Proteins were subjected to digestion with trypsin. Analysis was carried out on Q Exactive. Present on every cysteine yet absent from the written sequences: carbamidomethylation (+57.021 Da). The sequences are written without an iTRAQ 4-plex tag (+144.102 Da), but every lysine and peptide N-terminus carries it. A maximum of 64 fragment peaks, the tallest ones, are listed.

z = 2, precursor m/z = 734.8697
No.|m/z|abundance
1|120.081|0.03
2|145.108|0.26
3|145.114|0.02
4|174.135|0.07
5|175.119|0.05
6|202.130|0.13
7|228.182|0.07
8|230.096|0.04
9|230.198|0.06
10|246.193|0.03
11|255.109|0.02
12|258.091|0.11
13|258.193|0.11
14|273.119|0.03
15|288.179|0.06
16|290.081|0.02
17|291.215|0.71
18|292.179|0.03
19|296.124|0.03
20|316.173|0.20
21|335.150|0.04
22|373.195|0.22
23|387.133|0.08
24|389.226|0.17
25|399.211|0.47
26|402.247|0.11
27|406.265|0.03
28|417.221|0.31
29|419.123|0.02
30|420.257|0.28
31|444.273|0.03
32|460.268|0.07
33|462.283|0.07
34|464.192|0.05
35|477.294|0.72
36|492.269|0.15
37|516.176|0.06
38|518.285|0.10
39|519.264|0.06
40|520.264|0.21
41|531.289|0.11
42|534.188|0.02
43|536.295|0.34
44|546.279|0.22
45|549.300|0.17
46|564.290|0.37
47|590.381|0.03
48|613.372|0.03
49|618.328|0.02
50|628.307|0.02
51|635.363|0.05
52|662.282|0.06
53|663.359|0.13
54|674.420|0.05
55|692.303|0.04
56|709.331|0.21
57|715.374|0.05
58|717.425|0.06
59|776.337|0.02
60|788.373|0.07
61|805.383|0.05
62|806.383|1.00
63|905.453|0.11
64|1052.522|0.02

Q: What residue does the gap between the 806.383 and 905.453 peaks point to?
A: The residue mass of valine (V) is 99.068, which matches the gap of 99.070.

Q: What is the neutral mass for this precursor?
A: Evaluating 2 × (m/z − 1.00728) gives 1467.725 Da.

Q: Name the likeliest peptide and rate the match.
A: GNTFVPCEEK
Assignment confidence: very high, 99%

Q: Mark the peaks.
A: 120.081 Imm-F | 145.108 whole tag | 174.135 a1 | 202.130 b1 | 230.096 int. PC-CO | 258.091 int. PC | 288.179 a2 | 290.081 int. CE | 291.215 y1 | 316.173 b2 | 387.133 int. PCE | 389.226 a3 | 399.211 b3-H2O | 402.247 y2-H2O | 417.221 b3 | 419.123 int. CEE | 420.257 y2 | 516.176 int. PCEE | 531.289 y3-H2O | 536.295 a4 | 546.279 b4-H2O | 549.300 y3 | 564.290 b4 | 635.363 a5 | 663.359 b5 | 692.303 y4-NH3 | 709.331 y4 | 788.373 y5-H2O | 806.383 y5 | 905.453 y6 | 1052.522 y7

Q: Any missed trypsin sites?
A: Count: 0.

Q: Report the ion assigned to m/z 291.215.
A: You are looking at y1 at m/z 291.215, which corresponds to the last residue (K), charge 1+.